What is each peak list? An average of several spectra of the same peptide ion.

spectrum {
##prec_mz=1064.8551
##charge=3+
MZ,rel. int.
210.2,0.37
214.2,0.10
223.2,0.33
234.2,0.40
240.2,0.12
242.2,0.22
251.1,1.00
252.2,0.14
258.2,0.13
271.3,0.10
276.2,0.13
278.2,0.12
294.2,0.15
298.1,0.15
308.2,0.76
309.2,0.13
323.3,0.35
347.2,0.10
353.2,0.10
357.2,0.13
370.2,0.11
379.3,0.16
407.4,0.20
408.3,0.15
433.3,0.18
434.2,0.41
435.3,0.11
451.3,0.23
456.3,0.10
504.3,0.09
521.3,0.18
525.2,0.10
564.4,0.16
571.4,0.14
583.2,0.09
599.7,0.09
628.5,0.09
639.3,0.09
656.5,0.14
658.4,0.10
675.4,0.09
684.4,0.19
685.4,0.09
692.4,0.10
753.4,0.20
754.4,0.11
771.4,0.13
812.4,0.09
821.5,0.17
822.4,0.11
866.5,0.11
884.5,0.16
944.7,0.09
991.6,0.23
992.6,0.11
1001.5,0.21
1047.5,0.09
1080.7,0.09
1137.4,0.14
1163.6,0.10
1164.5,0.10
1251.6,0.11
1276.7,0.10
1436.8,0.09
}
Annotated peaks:
251.1: b2
308.2: b3
323.3: y3
223.2: a2
991.6: y9
451.3: y4
753.4: b7-H2O
407.4: b4
684.4: b6
521.3: b5
433.3: y4-H2O
821.5: y7
564.4: y5
884.5: b8
379.3: a4
771.4: b7
866.5: y16(2+) or b8-H2O
1251.6: b24(2+)
822.4: y7 13C
992.6: y9 13C
1163.6: y11
692.4: y6
1276.7: y12
504.3: b5-NH3
1436.8: y13
685.4: b6 13C
Interpretation: IHGVNYSISSAC(+57.02)ATSAHC(+57.02)IGN(+0.98)AVEQIQL(+6.02)GK
Match probability: 99%
Mods: carbamidomethylation on C12, carbamidomethylation on C18, deamidation on N21 and a heavy SILAC label on L28; Formula: C128[13C]6H216N40O46S2; Calculated monoisotopic mass: 3191.5435 Da; Protein match: 3-oxoacyl-[acyl-carrier-protein] synthase 1 (fabB, P0A953); Protein's organism: Escherichia coli

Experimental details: The sample was obtained from Escherichia coli. Method used for fragmentation: HCD. Fragment masses are of low resolution, good to about 0.5 m/z.